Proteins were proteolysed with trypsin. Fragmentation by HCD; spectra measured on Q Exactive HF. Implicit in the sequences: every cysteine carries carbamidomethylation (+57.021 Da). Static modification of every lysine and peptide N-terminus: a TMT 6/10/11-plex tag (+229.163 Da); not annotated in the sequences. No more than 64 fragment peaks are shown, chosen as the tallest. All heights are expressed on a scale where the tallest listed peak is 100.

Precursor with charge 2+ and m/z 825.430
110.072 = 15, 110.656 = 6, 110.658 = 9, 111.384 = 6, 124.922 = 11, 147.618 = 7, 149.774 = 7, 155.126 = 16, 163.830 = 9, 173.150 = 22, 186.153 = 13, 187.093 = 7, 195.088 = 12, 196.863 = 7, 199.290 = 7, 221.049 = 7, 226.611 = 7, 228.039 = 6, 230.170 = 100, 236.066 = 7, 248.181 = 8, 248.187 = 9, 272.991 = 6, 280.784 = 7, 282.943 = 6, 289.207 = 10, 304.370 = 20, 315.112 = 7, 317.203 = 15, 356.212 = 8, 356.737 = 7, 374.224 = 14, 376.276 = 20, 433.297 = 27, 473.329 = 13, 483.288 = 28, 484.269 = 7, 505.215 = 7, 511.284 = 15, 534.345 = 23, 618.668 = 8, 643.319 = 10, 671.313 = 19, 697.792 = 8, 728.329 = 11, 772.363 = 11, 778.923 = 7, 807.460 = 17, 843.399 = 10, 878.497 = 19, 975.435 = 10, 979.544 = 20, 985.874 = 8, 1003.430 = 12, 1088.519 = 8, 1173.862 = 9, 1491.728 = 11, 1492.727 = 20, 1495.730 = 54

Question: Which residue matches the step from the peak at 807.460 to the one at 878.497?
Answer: The residue mass of alanine (A) is 71.037, which matches the gap of 71.037.

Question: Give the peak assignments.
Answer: 376.28 y1 +K, 433.30 y2 +G, 534.35 y3 +T, 807.46 y5 +CL, 878.50 y6 +A, 979.54 y7 +T, 317.20 b1 +S, 374.22 b2 +G, 511.28 b3 +H, 671.31 b4 +C, 772.36 b5 +T, 843.40 b6 +A, 1003.43 b7 +C, 356.21 b2-H2O, 289.21 a1, 483.29 a3, 643.32 a4, 975.44 a7, 110.07 H immonium, 230.17 cleaved tag

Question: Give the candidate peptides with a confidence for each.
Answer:
  SGHCTACLTGK (very strong, 99%)

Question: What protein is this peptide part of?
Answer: Amidophosphoribosyltransferase (PPAT, Q06203), residues 500 to 510.

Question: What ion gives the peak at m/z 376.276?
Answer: The identity of the m/z 376.276 peak is y1: the last residue (K), charge 1+.

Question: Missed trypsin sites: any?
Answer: None were missed.

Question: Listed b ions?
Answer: b1, b2, b3, b4, b5, b6 and b7.